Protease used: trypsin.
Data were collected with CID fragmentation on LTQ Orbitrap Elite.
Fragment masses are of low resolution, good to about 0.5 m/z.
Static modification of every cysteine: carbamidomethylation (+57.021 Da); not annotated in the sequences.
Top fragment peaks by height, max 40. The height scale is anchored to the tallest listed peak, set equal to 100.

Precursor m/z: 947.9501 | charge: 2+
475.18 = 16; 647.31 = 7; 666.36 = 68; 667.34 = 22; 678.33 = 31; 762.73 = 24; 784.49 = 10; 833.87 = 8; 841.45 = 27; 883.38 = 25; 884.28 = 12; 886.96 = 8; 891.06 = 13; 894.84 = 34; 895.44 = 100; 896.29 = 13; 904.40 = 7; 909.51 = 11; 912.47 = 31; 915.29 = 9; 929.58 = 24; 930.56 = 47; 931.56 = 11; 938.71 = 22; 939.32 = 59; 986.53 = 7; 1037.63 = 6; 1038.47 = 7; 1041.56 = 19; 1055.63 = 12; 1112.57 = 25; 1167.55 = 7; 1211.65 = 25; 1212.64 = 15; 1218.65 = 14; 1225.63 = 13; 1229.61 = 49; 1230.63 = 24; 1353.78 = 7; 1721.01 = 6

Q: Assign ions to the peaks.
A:
* 666.36 = y5
* 909.51 = y7 +QD
* 1038.47 = y8 +E
* 1167.55 = y9 +E
* 762.73 = y12²⁺ +ISR
* 883.38 = y14²⁺ +LE
* 986.53 = b8
* 1229.61 = b10 +QD
* 1721.01 = b14
* 1211.65 = b10-H2O
* 939.32 = precursor-H2O²⁺
* 667.34 = y5 iso1
* 1212.64 = b10-H2O iso1
* 1230.63 = b10 iso1

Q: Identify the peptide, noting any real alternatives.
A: ELEISREEQDAWAYR [very strong]

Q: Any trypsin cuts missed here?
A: After R6; 1 in total.

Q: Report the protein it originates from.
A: acetyl-CoA C-acetyltransferase (HNR31_001210, A0A7V9Z5R7), residues 167 to 181.